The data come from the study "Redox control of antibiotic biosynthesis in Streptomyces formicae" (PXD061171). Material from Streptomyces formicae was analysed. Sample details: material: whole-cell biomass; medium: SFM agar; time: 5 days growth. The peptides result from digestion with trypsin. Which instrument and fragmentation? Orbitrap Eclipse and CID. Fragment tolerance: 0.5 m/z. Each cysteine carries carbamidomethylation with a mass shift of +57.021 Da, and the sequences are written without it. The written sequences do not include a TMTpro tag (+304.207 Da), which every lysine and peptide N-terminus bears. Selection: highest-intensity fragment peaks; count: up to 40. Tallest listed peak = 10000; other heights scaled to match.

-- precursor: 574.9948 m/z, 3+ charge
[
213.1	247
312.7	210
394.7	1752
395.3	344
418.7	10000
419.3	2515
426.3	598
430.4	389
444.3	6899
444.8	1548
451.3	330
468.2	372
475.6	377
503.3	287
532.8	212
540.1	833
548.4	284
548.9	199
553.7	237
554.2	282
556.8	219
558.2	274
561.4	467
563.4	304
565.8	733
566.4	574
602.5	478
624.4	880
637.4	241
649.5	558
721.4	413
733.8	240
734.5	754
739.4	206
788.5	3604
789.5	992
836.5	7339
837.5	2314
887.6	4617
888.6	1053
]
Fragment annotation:
y4	426.3
y6 +PT	624.4
y7 +D	739.4
y8 +P	836.5
y8++	418.7
y9++ +V	468.2
y10++ +E	532.8
y11++ +G	561.4
b2 +VV	503.3
b3 +V	602.5
b5 +GE	788.5
b5++	394.7
b6 +V	887.6
b6++	444.3
b10++	649.5
b5 13C	789.5
y8 13C	837.5
b6 13C	888.6
First choice: VVVGEVPDPTPGPR [confident, 99%]
Modifications: only the fixed ones; Molecular formula: C71[13C]7H128N18[15N]2O23; Precursor mass error: -0.6 ppm; Share of listed intensity explained: 79%; Backbone bonds with an ion: 8 of 13; From protein: 2-deoxy-scyllo-inosamine dehydrogenase (KY5_1812, A0A291Q4W5); Taxon: Streptomyces formicae